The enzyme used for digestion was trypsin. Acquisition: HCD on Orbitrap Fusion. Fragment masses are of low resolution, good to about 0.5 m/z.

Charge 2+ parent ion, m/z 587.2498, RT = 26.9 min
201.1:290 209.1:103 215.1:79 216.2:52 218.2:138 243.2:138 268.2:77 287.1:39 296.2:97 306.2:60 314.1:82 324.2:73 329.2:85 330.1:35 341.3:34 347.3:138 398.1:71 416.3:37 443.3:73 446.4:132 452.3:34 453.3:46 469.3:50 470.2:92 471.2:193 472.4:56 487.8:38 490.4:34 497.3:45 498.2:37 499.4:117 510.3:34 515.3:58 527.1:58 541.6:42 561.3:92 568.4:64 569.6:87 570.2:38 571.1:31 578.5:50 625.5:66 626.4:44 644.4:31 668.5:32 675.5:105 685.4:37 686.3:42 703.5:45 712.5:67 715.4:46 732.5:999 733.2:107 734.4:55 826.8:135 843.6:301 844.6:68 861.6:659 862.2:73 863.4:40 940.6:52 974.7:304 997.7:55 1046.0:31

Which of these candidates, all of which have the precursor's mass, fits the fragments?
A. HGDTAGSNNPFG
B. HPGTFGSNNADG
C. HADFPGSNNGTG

C.

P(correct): 0.99
Fragment ions: 471.2 b4 | 499.4 b10 2+ | 209.1 b2 | 296.2 a3 | 443.3 a4 | 324.2 b3 | 712.5 b7 | 625.5 b6 | 568.4 b5 | 306.2 b3-H2O | 472.4 b4 isotope | 940.6 b9 | 453.3 b4-H2O | 703.5 y8 | 686.3 y8-NH3 | 685.4 y8-H2O